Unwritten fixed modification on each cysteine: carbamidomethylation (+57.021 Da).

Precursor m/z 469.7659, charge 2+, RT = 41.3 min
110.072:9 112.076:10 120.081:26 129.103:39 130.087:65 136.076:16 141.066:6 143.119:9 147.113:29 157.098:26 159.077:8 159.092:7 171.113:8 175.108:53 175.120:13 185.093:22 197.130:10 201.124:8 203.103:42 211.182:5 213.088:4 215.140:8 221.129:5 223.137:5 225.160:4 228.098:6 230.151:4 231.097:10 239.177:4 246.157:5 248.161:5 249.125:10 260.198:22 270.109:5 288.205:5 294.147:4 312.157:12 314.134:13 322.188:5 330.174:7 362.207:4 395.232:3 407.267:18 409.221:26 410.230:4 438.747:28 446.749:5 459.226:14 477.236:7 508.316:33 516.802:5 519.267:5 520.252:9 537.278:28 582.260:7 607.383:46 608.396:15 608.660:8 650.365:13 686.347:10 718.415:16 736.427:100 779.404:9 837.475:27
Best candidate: TTEVTFLK (very strong, 99%)
Precursor error: +5.5 ppm
Protein: Protein cordon-bleu (COBL, O75128)
Location: 851-858
Residues the ladder does not order: none
Marked peaks:
736.427  y6
130.087  y1-NH3
175.108  a2
607.383  y5
203.103  b2
129.103  y1-H2O
508.316  y4
147.113  y1
837.475  y7
120.081  F immonium
185.093  b2-H2O
260.198  y2
407.267  y3
718.415  y6-H2O
314.134  b3-H2O
249.125  TF internal
231.097  TE internal
201.124  VT internal
477.236  EVTF internal
221.129  TF-CO internal
213.088  TE-H2O internal
362.207  TFL internal

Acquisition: Species: Homo sapiens. MS/MS fragmentation: HCD.